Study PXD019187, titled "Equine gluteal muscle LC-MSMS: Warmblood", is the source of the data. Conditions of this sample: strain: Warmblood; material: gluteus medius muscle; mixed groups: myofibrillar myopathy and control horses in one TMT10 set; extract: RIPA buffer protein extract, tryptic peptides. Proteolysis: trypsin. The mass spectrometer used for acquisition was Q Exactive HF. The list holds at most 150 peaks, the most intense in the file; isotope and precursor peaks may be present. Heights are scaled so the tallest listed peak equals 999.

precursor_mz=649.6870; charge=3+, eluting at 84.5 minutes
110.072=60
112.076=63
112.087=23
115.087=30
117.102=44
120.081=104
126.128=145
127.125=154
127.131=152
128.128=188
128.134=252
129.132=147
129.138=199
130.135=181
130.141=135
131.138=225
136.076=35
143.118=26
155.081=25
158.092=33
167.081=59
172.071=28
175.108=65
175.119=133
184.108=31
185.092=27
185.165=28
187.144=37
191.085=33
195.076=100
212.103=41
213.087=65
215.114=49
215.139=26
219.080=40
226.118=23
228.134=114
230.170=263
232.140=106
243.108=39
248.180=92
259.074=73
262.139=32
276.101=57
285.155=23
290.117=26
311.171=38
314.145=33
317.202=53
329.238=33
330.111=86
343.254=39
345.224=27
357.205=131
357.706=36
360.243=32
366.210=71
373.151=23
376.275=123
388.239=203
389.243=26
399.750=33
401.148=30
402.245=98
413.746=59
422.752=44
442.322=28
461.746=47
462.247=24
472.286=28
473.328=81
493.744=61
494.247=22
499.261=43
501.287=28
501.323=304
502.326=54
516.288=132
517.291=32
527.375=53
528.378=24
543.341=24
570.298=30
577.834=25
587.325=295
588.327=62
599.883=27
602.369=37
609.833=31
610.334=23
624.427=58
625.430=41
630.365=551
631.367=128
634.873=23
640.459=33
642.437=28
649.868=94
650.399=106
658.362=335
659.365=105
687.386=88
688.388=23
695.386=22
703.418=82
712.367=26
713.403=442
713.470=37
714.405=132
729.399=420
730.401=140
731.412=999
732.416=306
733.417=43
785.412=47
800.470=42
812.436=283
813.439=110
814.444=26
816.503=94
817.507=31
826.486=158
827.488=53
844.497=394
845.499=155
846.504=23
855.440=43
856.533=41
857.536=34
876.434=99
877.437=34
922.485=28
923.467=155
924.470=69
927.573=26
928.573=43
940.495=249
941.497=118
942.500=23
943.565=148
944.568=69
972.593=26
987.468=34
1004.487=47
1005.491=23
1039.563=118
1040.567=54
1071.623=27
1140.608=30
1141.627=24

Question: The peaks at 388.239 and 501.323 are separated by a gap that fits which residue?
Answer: Taking the difference yields 113.084, in agreement with leucine or isoleucine (L/I), residue mass 113.084.

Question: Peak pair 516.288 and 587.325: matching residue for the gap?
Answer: A residue mass of 71.037, that of alanine (A), matches the observed gap of 71.037.

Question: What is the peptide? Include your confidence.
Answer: [TMT6plex]-SAIETIVQM[Oxidation]AAANGIGR (99%)

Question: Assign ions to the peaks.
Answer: {"112.087": "R-17 immonium", "126.128": "tag reporter", "127.125": "tag reporter", "127.131": "tag reporter", "128.128": "tag reporter", "128.134": "tag reporter", "129.132": "tag reporter", "129.138": "tag reporter", "130.135": "tag reporter", "130.141": "tag reporter", "131.138": "tag reporter", "158.092": "y1-17", "172.071": "int NG", "175.119": "y1", "187.144": "int TI-28", "191.085": "int M[Oxidation]A-28", "215.114": "y2-17", "215.139": "int TI", "219.080": "int M[Oxidation]A", "228.134": "int VQ", "230.170": "intact tag", "232.140": "y2", "243.108": "int ANG", "276.101": "int QM[Oxidation]", "285.155": "int NGI", "290.117": "int M[Oxidation]AA", "314.145": "int AANG", "317.202": "b1", "345.224": "y3", "360.243": "a2", "388.239": "b2", "389.243": "b2 iso1", "402.245": "y4", "473.328": "a3", "499.261": "y5-17", "501.323": "b3", "502.326": "b3 iso1", "516.288": "y5", "517.291": "y5 iso1", "570.298": "y6-17", "587.325": "y6", "588.327": "y6 iso1", "602.369": "a4", "630.365": "b4", "631.367": "b4 iso1", "658.362": "y7", "659.365": "y7 iso1", "703.418": "a5", "712.367": "y8-17", "713.403": "b5-18", "714.405": "b5-18 iso1", "729.399": "y8", "730.401": "y8 iso1", "731.412": "b5", "732.416": "b5 iso1", "733.417": "b5 iso2", "812.436": "y9-64", "813.439": "y9-64 iso1", "814.444": "y9-64 iso2", "816.503": "a6", "817.507": "a6 iso1", "826.486": "b6-18", "827.488": "b6-18 iso1", "844.497": "b6", "845.499": "b6 iso1", "846.504": "b6 iso2", "876.434": "y9", "877.437": "y9 iso1", "940.495": "y10-64", "941.497": "y10-64 iso1", "942.500": "y10-64 iso2", "943.565": "b7", "944.568": "b7 iso1", "987.468": "y10-17", "1004.487": "y10", "1005.491": "y10 iso1", "1039.563": "y11-64", "1040.567": "y11-64 iso1", "1071.623": "b8"}